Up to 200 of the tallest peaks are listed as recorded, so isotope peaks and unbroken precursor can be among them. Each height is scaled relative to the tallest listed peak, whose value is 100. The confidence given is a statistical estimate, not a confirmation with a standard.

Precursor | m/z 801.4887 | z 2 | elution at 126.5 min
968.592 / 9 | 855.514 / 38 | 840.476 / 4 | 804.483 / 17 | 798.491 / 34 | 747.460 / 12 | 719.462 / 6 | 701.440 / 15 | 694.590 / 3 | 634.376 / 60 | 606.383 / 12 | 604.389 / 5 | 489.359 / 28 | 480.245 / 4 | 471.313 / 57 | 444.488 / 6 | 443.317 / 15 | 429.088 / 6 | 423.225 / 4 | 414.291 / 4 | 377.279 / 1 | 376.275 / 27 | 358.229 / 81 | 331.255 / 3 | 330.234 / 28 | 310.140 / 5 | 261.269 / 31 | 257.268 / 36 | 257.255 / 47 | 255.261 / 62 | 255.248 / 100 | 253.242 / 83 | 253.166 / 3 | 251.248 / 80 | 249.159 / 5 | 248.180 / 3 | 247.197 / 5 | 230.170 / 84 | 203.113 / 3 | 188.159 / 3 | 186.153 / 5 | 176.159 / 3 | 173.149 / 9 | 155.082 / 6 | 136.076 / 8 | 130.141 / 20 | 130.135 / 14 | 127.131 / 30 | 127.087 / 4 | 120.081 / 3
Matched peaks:
| m/z | ion |
|---|---|
| 127.09 | GP-CO internal |
| 127.13 | reporter |
| 130.14 | reporter |
| 130.14 | reporter |
| 136.08 | immonium Y |
| 155.08 | GP internal |
| 230.17 | tag ion |
| 310.14 | PPD internal |
| 330.23 | a1 |
| 358.23 | b1 |
| 376.28 | y1 |
| 377.28 | y1 iso1 |
| 423.23 | PPDI internal |
| 443.32 | a2 |
| 471.31 | b2 |
| 489.36 | y2 |
| 604.39 | y3 |
| 606.38 | a3 |
| 634.38 | b3 |
| 701.44 | y4 |
| 719.46 | a4 |
| 747.46 | b4 |
| 798.49 | y5 |
| 804.48 | b5 |
| 855.51 | y6 |
| 968.59 | y7 |
Sequence: [TMT6plex]-QIYIGPPDIK[TMT6plex]
Confidence in the match: high, 99%
Alternative assignments: -
Monoisotopic mass: 1600.9594 Da | Mass error: +2.1 ppm | Matched intensity: 55% | Backbone bonds with an ion: 9 of 9 | Stretches of unproven order: none

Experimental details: Source species: Cyprinodon variegatus. The sample: run type: fraction series; material: liver; sex: male; TMT mix: 5 ethinyl estradiol 100 ng/L pools and 5 solvent control (DMSO) pools; time: 7 days exposure. enzyme=trypsin. Instrument for these spectra: LTQ Orbitrap Elite.